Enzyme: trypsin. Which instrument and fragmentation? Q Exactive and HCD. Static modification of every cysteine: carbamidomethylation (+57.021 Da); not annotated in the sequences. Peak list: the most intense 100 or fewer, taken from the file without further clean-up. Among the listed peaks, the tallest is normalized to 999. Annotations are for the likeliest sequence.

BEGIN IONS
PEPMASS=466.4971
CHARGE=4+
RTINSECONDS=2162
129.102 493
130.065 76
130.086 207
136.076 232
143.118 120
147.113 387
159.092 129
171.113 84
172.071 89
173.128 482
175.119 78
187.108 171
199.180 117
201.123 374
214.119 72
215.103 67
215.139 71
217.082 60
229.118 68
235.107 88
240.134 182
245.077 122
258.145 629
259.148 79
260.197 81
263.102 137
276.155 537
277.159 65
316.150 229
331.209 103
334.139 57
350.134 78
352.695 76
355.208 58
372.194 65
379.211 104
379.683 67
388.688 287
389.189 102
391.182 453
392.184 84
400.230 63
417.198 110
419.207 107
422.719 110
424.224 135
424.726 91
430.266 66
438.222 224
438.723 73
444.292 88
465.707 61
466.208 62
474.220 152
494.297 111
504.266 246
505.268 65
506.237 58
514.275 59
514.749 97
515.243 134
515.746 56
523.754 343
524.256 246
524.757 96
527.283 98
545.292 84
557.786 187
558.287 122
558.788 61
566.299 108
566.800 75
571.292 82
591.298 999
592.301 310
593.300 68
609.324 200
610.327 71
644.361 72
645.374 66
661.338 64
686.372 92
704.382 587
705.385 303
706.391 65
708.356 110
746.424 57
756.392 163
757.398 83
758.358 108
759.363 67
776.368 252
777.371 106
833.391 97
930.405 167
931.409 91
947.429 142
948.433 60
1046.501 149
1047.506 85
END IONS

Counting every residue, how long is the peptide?
16 amino acid residues.

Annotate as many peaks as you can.
ion	m/z
y1 +K	147.113
y2 +E	276.155
y3 +D	391.182
y4 +L	504.266
y5 +S	591.298
y6 +L	704.382
y6^2+	352.695
b3 +RKD	400.230
b4 +N	514.275
b5 +F	661.338
b6 +D	776.368
b6^2+	388.688
b7^2+ +V	438.222
b9 +NG	1046.501
b9^2+	523.754
y1-H2O	129.102
y1-NH3	130.086
y2-H2O	258.145
y6-H2O	686.372
b6-H2O	758.358
b6-H2O^2+	379.683
b9-H2O^2+	514.749
b9-NH3^2+	515.243
b10-H2O^2+	571.292
int. GL-CO	143.118
int. GL	171.113
int. NG	172.071
int. LS-CO	173.128
int. DV-CO	187.108
int. LS	201.123
int. VN	214.119
int. DV	215.103
int. DE-CO	217.082
int. LD	229.118
int. FD-CO	235.107
int. DE	245.077
int. FD	263.102
int. SLD	316.150
y2-H2O M+1	259.148
y2 M+1	277.159
b6^2+ M+1	389.189
y3 M+1	392.184
b7^2+ M+1	438.723
y4 M+1	505.268
b9-NH3^2+ M+1	515.746
b9^2+ M+1	524.256
b9^2+ M+2	524.757
y5 M+1	592.301
y5 M+2	593.300
y6 M+1	705.385
y6 M+2	706.391
b6-H2O M+1	759.363
b6 M+1	777.371
b9 M+1	1047.506

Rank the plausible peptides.
RKDNFDVNGLLSLDEK, high, 99%

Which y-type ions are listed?
y1, y2, y3, y4, y5 and y6.

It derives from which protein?
Serine--tRNA ligase (serS, A3DI04, Acetivibrio thermocellus), residues 21 to 36.

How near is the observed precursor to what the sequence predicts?
The error is +3.2 ppm relative to the theoretical m/z of 466.4956.

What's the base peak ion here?
The peak at m/z 591.298 is the ion y5, which here means the last 5 residues (SLDEK), charge 1+.